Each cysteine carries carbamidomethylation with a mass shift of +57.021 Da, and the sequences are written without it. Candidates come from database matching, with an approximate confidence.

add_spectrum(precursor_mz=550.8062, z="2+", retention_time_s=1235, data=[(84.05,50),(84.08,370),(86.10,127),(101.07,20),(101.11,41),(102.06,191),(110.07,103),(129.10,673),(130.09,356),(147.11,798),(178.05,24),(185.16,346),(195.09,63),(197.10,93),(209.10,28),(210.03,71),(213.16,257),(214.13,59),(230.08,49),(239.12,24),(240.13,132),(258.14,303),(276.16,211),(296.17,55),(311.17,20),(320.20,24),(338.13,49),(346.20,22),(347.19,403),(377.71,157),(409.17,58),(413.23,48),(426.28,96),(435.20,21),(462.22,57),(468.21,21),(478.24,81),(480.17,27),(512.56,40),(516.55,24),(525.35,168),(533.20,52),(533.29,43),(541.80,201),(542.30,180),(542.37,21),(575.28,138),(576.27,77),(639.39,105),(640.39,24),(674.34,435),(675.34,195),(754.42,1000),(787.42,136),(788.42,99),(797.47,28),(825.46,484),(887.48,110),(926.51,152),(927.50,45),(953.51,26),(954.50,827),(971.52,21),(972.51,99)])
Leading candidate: GRVLVNDAQ[Deamidated]K
Confidence: confident
Molecular formula: C46H81N15O16
Monoisotopic mass: 1099.5986 Da
Error: -0.7 ppm
Explained intensity: 79%
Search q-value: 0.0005
Protein match: Transcription intermediary factor 1-beta (TRIM28, Q13263)
Residues: 310-319
Species: Homo sapiens
Residues the ladder does not order: G1-R2
Explained peaks: immonium K-NH3 84.08, immonium L/I 86.10, immonium K 101.11, y1-H2O 129.10, y1-NH3 130.09, y1 147.11, internal VL-CO 185.16, b2-NH3 197.10, internal VL 213.16, b2 214.13, internal ND 230.08, y2-H2O 258.14, y2 276.16, b3-NH3 296.17, b6^2 320.20, y3 347.19, b7^2 377.71, b8^2 413.23, b4 426.28, y4 462.22, b5 525.35, prec-H2O^2 541.80, prec-NH3^2 542.30, y5 576.27, b6 639.39, y6 675.34, b7 754.42, y7 788.42, b8 825.46, y8 887.48, a9 926.51, b9 954.50

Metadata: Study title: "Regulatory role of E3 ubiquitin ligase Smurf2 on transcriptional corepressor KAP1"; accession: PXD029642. Species sampled: Homo sapiens. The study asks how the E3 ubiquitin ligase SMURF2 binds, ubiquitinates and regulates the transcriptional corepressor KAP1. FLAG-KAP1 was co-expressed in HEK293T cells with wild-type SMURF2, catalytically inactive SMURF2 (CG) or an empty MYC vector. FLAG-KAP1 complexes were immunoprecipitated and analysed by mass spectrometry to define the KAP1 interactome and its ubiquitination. Conditions of this sample: strain: HEK293T; material: cells; genotype: FLAG-KAP1 overexpression. The protease used was trypsin. Run on Q Exactive, fragmented with HCD.